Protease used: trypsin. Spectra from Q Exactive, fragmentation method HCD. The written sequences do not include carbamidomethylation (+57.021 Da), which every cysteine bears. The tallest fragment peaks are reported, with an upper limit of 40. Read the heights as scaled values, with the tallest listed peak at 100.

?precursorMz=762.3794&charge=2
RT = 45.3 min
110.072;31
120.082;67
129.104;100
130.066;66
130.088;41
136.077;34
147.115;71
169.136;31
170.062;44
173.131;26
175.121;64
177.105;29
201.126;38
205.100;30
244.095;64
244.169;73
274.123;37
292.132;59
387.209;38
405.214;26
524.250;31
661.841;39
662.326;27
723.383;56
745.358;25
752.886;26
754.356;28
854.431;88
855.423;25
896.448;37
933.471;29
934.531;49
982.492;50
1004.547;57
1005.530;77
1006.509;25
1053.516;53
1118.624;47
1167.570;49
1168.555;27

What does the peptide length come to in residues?
Length: 13 residues.

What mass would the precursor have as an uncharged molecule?
Neutral mass: 1522.744 Da; formula: (m/z − 1.00728) × 2.

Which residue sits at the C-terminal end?
The residue is arginine (R).

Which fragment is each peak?
175.121 (y(1) +R), 723.383 (y(6)), 854.431 (y(7) +M), 982.492 (y(8) +Q), 1053.516 (y(9) +A), 1167.570 (y(10) +N), 244.095 (b(2) +EN), 524.250 (b(5)-H2O), 120.082 (Imm-F)

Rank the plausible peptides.
ENLNAQMSSVFQR (99%)

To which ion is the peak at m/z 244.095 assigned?
The peak at m/z 244.095 is assigned to b(2), which represents the first 2 residues (EN), charge 1+.

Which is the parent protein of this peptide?
Exportin-4 (XPO4, Q9C0E2), residues 213 to 225.